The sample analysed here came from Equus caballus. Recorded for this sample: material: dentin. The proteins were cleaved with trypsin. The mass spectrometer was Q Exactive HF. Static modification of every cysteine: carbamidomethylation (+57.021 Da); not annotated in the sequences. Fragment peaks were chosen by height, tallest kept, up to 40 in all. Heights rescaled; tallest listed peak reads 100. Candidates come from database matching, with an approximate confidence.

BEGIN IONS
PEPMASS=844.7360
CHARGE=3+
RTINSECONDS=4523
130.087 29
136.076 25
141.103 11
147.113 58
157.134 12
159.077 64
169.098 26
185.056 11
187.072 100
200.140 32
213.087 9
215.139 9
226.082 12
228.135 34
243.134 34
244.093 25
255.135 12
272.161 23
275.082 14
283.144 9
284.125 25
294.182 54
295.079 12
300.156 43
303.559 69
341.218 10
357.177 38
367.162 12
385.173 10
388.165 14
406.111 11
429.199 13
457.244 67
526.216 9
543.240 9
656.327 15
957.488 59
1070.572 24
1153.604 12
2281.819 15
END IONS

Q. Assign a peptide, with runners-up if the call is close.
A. DALENIDPATQM(+15.99)M(+15.99)ILNCIYFK
Confidence: 0.99

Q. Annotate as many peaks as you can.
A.
* 130.087 = y1-17
* 136.076 = Y immonium
* 141.103 = int PA-28
* 147.113 = y1
* 159.077 = a2
* 169.098 = int PA
* 187.072 = b2
* 200.140 = int NI-28
* 213.087 = int DP
* 215.139 = int LE-28
* 226.082 = int EN-18
* 228.135 = int NI
* 243.134 = int LE
* 244.093 = int EN
* 272.161 = a3
* 275.082 = int NC
* 284.125 = int DPA
* 294.182 = y2
* 295.079 = int M(+15.99)M(+15.99)
* 300.156 = b3
* 341.218 = int ILN
* 357.177 = int LEN
* 385.173 = int DPAT
* 388.165 = int LNC
* 429.199 = b4
* 457.244 = y3
* 526.216 = b5-17
* 543.240 = b5
* 656.327 = b6
* 957.488 = y7
* 1070.572 = y8
* 1153.604 = y9-64

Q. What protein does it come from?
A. Serpin family D member 1 (SERPIND1, F7BM31), residues 273 to 293.

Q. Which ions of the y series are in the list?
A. y1, y2, y3, y7 and y8.